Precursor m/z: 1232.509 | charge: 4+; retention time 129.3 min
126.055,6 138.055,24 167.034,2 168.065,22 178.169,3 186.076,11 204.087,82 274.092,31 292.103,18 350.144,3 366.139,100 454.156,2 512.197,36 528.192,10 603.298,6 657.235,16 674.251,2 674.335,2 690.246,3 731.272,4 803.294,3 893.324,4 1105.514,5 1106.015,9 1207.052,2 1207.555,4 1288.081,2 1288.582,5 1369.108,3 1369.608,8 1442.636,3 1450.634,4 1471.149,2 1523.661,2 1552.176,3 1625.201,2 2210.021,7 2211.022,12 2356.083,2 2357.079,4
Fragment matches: no assignments
Possible peptides: unassigned

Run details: Sample conditions: organism: Mus musculus; material: brain; treatment: untreated; extract: C18 desalting, MAX then HILIC glycopeptide enrichment. Peptides were generated by digestion with trypsin. Instrument: Orbitrap Fusion Lumos, HCD.